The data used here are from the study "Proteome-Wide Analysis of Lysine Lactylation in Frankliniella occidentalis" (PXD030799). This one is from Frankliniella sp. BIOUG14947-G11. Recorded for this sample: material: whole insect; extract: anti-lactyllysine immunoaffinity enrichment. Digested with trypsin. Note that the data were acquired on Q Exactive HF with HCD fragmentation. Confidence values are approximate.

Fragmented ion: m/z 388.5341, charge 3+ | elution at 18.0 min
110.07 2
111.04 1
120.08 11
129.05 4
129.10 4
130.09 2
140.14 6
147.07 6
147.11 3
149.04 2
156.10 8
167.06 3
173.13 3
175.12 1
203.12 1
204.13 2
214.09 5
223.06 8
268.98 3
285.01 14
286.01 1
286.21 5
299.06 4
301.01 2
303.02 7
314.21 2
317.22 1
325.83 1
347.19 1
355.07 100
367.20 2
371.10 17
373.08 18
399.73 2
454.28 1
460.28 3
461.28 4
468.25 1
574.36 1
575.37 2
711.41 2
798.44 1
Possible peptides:
1) FM[+15.9949]ASGK[+72.0211]HIGK - about even
Ion assignments:
imm(H): 110.07
imm(F): 120.08
y1-H2O: 129.10
y1-NH3: 130.09
y1: 147.11
y2: 204.13
y3: 317.22
parent-CH4SO+++: 367.20
y7++: 399.73
y4: 454.28
y6: 711.41
y7: 798.44